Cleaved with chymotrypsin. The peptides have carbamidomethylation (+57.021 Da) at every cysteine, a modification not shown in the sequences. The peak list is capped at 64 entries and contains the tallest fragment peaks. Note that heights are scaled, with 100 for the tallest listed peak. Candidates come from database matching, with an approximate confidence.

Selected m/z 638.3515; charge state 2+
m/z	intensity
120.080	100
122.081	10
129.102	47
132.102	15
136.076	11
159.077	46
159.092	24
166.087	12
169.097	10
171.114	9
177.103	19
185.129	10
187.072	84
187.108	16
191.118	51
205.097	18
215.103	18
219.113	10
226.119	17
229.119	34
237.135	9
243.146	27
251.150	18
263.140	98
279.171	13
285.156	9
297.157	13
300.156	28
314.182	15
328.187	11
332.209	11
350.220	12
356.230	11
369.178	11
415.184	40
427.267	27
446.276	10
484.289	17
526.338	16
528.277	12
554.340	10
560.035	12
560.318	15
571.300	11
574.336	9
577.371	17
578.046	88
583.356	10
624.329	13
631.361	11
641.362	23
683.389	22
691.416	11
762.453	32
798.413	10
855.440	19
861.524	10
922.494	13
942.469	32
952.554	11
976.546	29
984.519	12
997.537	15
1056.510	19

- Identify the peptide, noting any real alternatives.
  DALDVANKIGFI (confidence 99%)

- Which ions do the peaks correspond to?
  - 120.08: imm F
- 132.10: y1
- 159.08: a2
- 187.07: b2
- 279.17: y2
- 285.16: int. VAN
- 300.16: b3
- 314.18: int. ANK
- 328.19: int. LDV
- 356.23: int. NKI
- 415.18: b4
- 427.27: int. ANKI
- 446.28: int. KIGF
- 577.37: y5
- 691.42: y6
- 762.45: y7
- 861.52: y8
- 922.49: b9-H2O
- 976.55: y9
- 997.54: b10

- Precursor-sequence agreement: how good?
  The error is +1.1 ppm, given a calculated m/z of 638.3508.

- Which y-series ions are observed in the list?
  y1, y2, y5, y6, y7, y8 and y9.

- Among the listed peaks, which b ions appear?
  b2, b3, b4 and b10.